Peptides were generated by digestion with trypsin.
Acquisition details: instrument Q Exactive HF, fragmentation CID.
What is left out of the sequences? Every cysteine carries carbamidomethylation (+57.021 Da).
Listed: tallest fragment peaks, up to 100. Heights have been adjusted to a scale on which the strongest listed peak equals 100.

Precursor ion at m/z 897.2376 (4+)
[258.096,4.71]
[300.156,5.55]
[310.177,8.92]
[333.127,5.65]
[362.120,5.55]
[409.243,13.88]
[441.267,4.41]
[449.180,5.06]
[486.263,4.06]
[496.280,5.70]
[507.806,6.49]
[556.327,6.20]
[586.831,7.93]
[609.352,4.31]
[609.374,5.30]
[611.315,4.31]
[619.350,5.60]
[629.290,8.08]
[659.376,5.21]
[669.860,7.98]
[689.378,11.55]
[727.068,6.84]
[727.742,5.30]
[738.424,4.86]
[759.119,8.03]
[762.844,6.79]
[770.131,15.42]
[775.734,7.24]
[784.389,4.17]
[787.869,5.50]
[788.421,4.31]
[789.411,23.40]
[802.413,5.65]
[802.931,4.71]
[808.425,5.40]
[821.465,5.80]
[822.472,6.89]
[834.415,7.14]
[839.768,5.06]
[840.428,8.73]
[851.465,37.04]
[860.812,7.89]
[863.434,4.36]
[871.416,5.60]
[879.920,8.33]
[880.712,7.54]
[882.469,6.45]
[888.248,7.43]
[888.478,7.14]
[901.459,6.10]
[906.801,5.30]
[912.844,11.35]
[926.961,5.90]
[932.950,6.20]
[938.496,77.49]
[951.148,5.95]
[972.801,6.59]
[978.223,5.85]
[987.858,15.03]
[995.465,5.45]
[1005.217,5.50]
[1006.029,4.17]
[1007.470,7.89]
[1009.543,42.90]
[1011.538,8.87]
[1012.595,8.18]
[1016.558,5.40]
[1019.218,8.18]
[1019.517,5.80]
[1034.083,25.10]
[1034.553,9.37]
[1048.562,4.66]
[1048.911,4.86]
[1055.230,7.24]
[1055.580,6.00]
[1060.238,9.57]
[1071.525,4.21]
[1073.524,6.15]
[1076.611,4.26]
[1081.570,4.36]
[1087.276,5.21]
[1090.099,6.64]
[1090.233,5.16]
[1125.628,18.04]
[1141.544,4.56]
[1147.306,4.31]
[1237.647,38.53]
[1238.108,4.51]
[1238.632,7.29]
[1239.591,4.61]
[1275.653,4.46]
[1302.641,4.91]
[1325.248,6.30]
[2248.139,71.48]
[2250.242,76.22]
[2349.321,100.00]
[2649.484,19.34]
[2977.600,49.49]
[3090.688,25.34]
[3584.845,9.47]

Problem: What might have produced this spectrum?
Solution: LLIPHPVNQVIFSAHLGNDLAVLDASNQISVYK
Probability: 99%
Could also be: none in contention

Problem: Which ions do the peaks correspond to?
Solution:
mz,ion
2349.321,b22
938.496,y8
2250.242,b21
2977.600,b28
1009.543,y9
1237.647,y11
851.465,y7
3090.688,b29
1125.628,b21(2+)
409.243,y3
689.378,b19(3+)
310.177,y2
1012.595,b9
727.068,b20(3+)
1090.099,b20(2+)
556.327,b10(2+)
901.459,y25(3+)
821.465,b23(3+)
496.280,y4
300.156,int DLA
1081.570,b20-NH3(2+)
609.352,y5
1147.306,b32(3+)

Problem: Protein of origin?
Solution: Elongator complex protein 1 (Elp1, Q7TT37), residues 418 to 450.

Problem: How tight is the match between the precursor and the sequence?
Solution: Calculated m/z: 897.2412; error: -4.0 ppm.

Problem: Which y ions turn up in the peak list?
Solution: y2, y3, y4, y5, y7, y8, y9, y11 and y25.

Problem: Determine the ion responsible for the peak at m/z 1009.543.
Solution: That's y9 at m/z 1009.543, in other words the last 9 residues (ASNQISVYK), charge 1+.